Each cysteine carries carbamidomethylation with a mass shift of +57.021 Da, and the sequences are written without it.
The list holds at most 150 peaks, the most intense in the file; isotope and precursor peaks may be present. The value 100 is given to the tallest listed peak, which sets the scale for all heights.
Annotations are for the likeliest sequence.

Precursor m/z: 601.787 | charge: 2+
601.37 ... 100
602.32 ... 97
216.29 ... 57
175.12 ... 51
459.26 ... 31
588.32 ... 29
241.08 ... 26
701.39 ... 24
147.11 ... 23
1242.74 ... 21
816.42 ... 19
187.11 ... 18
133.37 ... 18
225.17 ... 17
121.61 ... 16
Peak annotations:
m/z 175.12: y1
m/z 459.26: y5
m/z 588.32: y6
m/z 701.39: y7
m/z 816.42: y8
m/z 241.08: b2-NH3
Shortlist:
#1 QEEDLEAAAAR | very high, 99%
Modified residues: none; Elemental formula: C48H79N15O21; Bond coverage: 5 of 10; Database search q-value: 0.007; Protein match: Eukaryotic translation initiation factor 5B (KXV57_009449, A0A8H4ICF4)

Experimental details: Sample origin: Aspergillus fumigatus CEA10. Recorded for this sample: strain: CEA10; extract: SDS buffer extract. Enzymatic digestion was performed using trypsin. Instrument of acquisition: Q Exactive HF.